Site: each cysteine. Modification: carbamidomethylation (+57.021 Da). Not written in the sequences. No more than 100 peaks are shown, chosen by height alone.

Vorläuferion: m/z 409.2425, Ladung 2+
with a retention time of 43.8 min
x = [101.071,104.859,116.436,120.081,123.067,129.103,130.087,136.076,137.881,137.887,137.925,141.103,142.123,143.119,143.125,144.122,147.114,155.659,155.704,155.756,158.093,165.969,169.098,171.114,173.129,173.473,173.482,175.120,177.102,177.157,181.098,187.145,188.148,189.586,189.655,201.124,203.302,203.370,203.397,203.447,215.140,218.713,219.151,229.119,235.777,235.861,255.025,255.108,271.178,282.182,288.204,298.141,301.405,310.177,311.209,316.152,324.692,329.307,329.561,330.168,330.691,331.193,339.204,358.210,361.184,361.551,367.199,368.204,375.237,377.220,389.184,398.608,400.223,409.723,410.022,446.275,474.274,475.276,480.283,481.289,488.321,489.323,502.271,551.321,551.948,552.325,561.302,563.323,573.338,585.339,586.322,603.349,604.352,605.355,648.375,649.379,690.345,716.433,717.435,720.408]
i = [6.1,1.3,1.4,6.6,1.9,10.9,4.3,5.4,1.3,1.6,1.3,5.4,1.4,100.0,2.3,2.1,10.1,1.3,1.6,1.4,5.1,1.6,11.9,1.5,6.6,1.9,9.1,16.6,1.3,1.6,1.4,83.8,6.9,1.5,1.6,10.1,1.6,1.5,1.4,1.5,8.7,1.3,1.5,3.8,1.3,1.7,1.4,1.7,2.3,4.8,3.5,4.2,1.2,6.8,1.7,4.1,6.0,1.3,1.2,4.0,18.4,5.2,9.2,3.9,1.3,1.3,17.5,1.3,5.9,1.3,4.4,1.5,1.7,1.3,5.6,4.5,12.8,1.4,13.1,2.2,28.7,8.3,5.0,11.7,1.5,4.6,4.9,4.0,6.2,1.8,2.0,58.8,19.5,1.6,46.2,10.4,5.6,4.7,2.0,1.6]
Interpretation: TLDLSIR (secure)
Modifications: none | Chemical formula: C35H64N10O12 | Precursor error: -0.1 ppm | Share of listed intensity explained: 37% | Bond coverage: 6 of 6 | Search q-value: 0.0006 | Protein: Uncharacterized protein (DVU_0337, Q72F77) | Position in protein: 171-177 | Protein's organism: Nitratidesulfovibrio vulgaris | Residues whose order the peaks leave open: none
Fragment annotation: 158.093 is y1-NH3, 175.120 is y1, 187.145 is a2, 188.148 is a2 iso1, 215.140 is b2, 271.178 is y2-NH3, 288.204 is y2, 298.141 is internal DLS-H2O, 316.152 is internal DLS, 330.168 is b3, 358.210 is y3-NH3, 375.237 is y3, 488.321 is y4, 489.323 is y4 iso1, 585.339 is y5-H2O, 586.322 is y5-NH3, 603.349 is y5, 604.352 is y5 iso1, 605.355 is y5 iso2, 716.433 is y6, 717.435 is y6 iso1

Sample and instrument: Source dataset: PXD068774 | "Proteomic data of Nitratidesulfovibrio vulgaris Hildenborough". The sample was obtained from Nitratidesulfovibrio vulgaris str. Hildenborough. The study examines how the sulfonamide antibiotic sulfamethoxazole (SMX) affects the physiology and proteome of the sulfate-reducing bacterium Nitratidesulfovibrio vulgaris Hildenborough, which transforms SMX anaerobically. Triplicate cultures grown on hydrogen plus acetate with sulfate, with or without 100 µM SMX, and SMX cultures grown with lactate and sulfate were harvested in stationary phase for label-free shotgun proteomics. Sample details: strain: Hildenborough DSM 644; material: whole cell pellet; treatment: no sulfamethoxazole; dose: 0 µM; medium: hydrogen, acetate, sulfate; time: day 31, late stationary phase; extract: tryptic digest of crude extract. Proteins were cut into peptides with trypsin. Instrument: Orbitrap Fusion, HCD.